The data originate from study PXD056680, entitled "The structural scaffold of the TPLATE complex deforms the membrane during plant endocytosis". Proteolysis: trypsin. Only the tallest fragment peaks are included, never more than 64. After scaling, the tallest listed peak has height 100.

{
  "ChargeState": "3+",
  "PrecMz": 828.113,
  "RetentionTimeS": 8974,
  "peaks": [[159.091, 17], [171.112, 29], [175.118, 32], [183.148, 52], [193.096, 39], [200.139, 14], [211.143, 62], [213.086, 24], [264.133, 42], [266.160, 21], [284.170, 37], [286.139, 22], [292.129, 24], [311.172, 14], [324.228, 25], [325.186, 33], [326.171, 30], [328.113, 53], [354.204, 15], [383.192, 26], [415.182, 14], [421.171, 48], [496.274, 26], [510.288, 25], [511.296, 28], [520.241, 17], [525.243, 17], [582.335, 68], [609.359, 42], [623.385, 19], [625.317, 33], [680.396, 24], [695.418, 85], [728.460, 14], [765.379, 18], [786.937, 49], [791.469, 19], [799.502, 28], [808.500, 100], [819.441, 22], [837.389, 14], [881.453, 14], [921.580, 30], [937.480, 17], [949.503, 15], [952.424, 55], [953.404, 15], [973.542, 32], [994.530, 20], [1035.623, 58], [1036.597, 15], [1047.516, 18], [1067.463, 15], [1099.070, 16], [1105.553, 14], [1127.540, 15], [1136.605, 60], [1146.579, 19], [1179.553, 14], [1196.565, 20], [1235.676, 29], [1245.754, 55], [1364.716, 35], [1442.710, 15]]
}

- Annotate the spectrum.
  171.11 -> b2; 266.16 -> y2-H2O; 284.17 -> y2; 286.14 -> b3; 324.23 -> internal PLL; 325.19 -> internal PLN; 326.17 -> internal LDP; 328.11 -> internal DDP; 383.19 -> b4; 415.18 -> internal LADD; 496.27 -> b5; 510.29 -> internal PLLAD; 511.30 -> y4; 582.34 -> y5; 609.36 -> b6; 623.39 -> y11++; 625.32 -> internal PLLADD; 680.40 -> b7; 695.42 -> y6; 786.94 -> y14++; 791.47 -> y7-NH3; 808.50 -> y7; 921.58 -> y8; 937.48 -> y17++; 1035.62 -> y9; 1245.75 -> y11

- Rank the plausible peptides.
  GLDPLLADDPDDPLNIIIANIHK [99%]

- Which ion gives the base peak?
  m/z 808.500 is y7: the last 7 residues (IIANIHK), charge 1+.